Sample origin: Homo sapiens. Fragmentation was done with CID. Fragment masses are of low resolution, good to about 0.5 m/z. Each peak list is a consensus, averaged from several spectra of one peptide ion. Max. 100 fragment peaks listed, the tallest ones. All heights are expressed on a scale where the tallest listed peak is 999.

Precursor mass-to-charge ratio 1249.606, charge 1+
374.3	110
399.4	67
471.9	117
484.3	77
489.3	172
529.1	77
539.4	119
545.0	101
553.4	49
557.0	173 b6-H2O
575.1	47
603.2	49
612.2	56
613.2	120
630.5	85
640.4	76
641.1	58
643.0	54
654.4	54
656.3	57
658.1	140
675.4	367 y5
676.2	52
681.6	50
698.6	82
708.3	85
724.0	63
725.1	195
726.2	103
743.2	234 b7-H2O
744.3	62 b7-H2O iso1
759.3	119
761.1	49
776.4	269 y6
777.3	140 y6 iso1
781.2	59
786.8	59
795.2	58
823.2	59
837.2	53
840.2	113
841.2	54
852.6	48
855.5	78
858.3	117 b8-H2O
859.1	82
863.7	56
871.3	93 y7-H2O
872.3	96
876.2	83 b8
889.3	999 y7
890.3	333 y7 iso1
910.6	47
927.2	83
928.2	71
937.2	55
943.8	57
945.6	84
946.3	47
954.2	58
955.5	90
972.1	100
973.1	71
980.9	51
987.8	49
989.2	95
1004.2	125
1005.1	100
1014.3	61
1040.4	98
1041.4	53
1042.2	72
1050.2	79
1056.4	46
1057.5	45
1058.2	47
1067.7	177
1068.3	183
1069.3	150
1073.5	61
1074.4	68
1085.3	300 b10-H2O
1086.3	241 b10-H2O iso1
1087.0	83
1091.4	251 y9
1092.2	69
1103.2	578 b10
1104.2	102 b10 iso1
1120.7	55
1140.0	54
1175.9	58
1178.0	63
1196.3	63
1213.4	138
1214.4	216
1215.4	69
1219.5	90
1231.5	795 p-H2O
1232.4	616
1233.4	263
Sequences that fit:
1. SASDLTWDNLK (prob. 99%)
Chemical formula: C54H84N14O20
Share of listed intensity explained: 41%
Species: Homo sapiens
Order taken from the database: S1-A2, S3-D4, W7-D8, N9-L10